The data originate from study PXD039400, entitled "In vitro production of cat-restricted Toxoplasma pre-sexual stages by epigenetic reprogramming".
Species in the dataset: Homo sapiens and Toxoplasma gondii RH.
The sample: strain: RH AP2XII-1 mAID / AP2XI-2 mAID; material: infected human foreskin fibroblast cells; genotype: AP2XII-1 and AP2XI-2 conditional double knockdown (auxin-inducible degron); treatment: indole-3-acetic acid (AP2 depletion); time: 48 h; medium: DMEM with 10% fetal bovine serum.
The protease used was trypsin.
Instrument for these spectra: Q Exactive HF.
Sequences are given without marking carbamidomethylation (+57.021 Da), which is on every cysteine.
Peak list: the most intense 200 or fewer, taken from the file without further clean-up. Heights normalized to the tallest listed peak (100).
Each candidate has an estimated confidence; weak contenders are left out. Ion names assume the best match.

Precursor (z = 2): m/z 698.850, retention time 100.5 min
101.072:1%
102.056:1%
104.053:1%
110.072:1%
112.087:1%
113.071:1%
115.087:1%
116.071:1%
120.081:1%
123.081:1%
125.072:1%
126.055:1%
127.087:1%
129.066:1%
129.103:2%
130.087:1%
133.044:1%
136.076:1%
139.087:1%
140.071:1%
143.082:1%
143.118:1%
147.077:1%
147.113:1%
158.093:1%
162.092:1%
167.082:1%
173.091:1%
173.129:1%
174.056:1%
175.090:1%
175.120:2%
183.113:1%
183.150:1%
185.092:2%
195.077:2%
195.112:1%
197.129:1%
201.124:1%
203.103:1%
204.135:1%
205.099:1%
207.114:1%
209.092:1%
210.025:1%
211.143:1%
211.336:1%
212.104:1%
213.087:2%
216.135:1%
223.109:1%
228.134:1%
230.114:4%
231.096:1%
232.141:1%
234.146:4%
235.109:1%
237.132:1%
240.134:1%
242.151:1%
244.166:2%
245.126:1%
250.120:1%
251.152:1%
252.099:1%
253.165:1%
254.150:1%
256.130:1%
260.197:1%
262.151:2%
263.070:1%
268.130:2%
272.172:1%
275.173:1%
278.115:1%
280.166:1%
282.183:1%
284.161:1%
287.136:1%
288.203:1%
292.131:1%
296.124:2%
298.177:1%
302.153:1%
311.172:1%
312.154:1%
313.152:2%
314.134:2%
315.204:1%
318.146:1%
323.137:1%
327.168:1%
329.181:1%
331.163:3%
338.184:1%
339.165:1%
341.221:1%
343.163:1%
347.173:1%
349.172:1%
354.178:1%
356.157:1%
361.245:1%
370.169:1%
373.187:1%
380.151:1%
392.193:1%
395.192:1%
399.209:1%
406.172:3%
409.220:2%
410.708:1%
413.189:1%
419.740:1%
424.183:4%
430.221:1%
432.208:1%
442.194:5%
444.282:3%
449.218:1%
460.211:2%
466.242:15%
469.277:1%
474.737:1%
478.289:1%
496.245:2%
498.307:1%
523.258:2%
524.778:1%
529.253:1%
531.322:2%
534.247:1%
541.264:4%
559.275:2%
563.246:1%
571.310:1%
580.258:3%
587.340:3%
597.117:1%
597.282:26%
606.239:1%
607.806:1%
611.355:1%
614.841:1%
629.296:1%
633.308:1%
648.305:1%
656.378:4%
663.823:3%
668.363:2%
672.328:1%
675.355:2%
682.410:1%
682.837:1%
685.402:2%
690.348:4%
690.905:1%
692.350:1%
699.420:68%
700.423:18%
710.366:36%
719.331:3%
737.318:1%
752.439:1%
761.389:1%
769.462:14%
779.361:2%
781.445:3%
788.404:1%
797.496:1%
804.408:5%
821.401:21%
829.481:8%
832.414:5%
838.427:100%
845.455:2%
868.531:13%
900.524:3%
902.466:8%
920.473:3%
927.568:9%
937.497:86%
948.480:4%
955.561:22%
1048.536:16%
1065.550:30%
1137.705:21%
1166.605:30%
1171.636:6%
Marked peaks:
* 175.120 = y(1) +R
* 262.151 = y(2) +S
* 409.220 = y(3) +F
* 466.242 = y(4) +G
* 597.282 = y(5) +M
* 710.366 = y(6) +L
* 838.427 = y(7) +Q
* 937.497 = y(8) +V
* 1065.550 = y(9) +Q
* 1166.605 = y(10) +T
* 231.096 = b(2) +ET
* 460.211 = b(4) +TQ
* 559.275 = b(5) +V
* 158.093 = y(1)-NH3
* 245.126 = y(2)-NH3
* 392.193 = y(3)-NH3
* 449.218 = y(4)-NH3
* 580.258 = y(5)-NH3
* 692.350 = y(6)-H2O
* 347.173 = y(6)-NH3++
* 821.401 = y(7)-NH3
* 410.708 = y(7)-H2O++
* 920.473 = y(8)-NH3
* 1048.536 = y(9)-NH3
* 213.087 = b(2)-H2O
* 314.134 = b(3)-H2O
* 442.194 = b(4)-H2O
* 541.264 = b(5)-H2O
* 102.056 = a(1)
* 203.103 = a(2)
* 432.208 = a(4)
* 205.099 = internal GF
* 207.114 = internal FS-CO
* 212.104 = internal TQ-H2O
* 228.134 = internal QV
* 230.114 = internal TQ
* 235.109 = internal FS
* 242.151 = internal QL
* 292.131 = internal GFS
* 302.153 = internal LMG
* 311.172 = internal TQV-H2O
* 313.152 = internal TTQ-H2O
* 329.181 = internal TQV
* 331.163 = internal TTQ
* 341.221 = internal VQL
* 469.277 = internal QVQL
* 101.072 = Imm-Q
* 104.053 = Imm-M
* 112.087 = Imm-R-NH3
* 120.081 = Imm-F
Best match: ETTQVQLMGFSR
Confidence in the match: 99%
Modified residues: none
Matched intensity: 56%
Backbone bonds with an ion: 10 of 11
Neutral mass: 1395.685 Da
Residues whose order the peaks leave open: E1-T2